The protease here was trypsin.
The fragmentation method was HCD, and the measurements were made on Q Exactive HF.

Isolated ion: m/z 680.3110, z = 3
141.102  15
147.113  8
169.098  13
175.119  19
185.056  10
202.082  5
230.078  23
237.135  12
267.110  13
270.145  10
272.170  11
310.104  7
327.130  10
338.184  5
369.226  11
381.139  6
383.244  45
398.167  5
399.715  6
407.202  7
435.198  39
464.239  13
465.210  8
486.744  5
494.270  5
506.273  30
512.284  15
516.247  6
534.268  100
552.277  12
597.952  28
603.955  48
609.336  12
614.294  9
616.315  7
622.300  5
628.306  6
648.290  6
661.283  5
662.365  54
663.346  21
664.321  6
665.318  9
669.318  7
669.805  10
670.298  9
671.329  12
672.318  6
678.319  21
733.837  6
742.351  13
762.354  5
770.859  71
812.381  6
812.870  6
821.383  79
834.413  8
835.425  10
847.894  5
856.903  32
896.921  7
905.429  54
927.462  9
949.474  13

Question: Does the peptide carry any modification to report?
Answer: No, there is none to report.

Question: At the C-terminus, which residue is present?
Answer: Arginine, written R.

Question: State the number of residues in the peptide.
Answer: 19 amino acid residues.

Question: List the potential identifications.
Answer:
- DNPATGQQNADEGSERPPR | 99%

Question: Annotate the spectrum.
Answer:
y15(2+): 821.383
y14(2+): 770.859
y17(2+): 905.429
y17(3+): 603.955
y16(2+): 856.903
b2: 230.078
y12(2+): 678.319
y1: 175.119
PA-28 internal: 141.102
y8(2+): 464.239
PA internal: 169.098
y13(2+): 742.351
y2: 272.170
y3: 369.226
b3: 327.130
PAT internal: 270.145
y12-17(2+): 669.805
y8: 927.462
y11(2+): 614.294
y12-18(2+): 669.318
b3-17: 310.104
y17-17(2+): 896.921
y15-18(2+): 812.381
y13-17(2+): 733.837
b4-17: 381.139
y7(2+): 399.715
y15-17(2+): 812.870
y16-18(2+): 847.894
y14-17(2+): 762.354
a2: 202.082
b4: 398.167